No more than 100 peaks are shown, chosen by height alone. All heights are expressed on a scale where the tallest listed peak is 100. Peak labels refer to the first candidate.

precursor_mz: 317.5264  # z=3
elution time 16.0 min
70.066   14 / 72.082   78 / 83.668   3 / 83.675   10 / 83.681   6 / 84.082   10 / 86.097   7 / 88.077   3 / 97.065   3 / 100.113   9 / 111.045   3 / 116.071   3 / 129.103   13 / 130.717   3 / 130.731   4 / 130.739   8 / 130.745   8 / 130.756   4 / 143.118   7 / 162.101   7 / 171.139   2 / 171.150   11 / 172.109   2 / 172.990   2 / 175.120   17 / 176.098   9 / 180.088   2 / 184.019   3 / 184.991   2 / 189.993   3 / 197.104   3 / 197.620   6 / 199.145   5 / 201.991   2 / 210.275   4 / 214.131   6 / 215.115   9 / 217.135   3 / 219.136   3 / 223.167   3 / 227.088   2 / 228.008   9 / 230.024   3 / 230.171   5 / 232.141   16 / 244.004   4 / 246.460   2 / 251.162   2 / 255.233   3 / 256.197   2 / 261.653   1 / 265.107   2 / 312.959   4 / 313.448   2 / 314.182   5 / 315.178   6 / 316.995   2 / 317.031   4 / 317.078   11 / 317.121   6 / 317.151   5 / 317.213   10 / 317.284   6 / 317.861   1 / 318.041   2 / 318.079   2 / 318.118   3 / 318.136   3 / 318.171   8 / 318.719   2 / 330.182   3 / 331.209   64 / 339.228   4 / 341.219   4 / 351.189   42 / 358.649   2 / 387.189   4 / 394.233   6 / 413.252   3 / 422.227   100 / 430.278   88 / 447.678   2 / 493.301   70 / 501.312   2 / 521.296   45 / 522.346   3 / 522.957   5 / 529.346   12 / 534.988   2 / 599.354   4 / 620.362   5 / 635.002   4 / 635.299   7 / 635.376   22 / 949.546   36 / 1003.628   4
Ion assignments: 72.082 Imm-V, 171.150 int. VV-CO, 175.120 y1, 176.098 b3++, 197.104 b2-NH3, 199.145 int. VV, 214.131 b2, 215.115 y2-NH3, 232.141 y2, 314.182 y3-NH3, 331.209 y3, 351.189 b3, 394.233 a4, 413.252 y4-NH3, 422.227 b4, 430.278 y4, 493.301 a5, 521.296 b5, 529.346 y5, 620.362 b6
Sequence: GRHAVVVGR (99%)
Molecular formula: C40H71N17O10
Precursor mass error: +0.4 ppm
Share of listed intensity explained: 61%
Source protein: C-1-tetrahydrofolate synthase, cytoplasmic (MTHFD1, P11586)
Location: 165-173

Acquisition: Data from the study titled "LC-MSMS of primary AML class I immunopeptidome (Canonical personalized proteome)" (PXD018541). Biological source: Homo sapiens. Recorded for this sample: material: xenograft tumor from NSG mouse; clinical group: acute myeloid leukemia; extract: MHC class I peptides. Take into account that no protease digestion was applied to these peptides. Acquired on Q Exactive HF.